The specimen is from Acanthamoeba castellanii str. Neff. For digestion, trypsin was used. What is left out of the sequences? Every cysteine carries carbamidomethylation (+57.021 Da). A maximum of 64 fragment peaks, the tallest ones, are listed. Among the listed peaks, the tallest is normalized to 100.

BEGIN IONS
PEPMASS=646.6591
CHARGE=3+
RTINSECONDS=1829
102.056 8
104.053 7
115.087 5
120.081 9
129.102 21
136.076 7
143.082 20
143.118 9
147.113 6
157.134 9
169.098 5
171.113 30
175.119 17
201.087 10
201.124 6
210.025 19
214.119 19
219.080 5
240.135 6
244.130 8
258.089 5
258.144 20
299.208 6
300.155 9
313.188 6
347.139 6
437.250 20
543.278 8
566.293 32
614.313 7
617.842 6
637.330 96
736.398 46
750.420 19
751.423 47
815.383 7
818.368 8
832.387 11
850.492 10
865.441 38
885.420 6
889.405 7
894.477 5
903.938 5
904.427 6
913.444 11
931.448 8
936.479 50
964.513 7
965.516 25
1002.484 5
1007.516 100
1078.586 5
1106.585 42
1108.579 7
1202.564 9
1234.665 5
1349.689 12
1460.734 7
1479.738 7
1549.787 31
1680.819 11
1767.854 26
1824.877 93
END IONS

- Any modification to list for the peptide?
  No, nothing to report.

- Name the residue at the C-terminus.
  Arginine (R)

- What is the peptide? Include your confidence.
  IGSMAEDKVAAEVAEYVR
How sure: almost certain, 99%

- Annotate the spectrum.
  {"y9+": 1007.516, "y5+": 637.330, "y17+": 1824.877, "y8+": 936.479, "y6+": 736.398, "y10+": 1106.585, "y7+": 865.441, "y4+": 566.293, "y14+": 1549.787, "b2+": 171.113, "y16+": 1767.854, "internal AA": 143.082, "y3+": 437.250, "b3+": 258.144, "y1+": 175.119, "b9-H2O+": 913.444, "b8+": 832.387, "y15+": 1680.819, "internal AE": 201.087, "a2+": 143.118, "b12+": 1202.564, "internal AEV": 300.155, "b9+": 931.448, "immonium E": 102.056, "internal DK": 244.130, "y13-H2O+": 1460.734, "immonium Y": 136.076, "immonium M": 104.053, "internal GSMA": 347.139, "y17-NH3++": 904.427, "b3-H2O+": 240.135, "y11++": 617.842, "internal KVA": 299.208, "internal SM": 219.080, "y17-H2O++": 903.938, "b10+": 1002.484, "internal AA-CO": 115.087}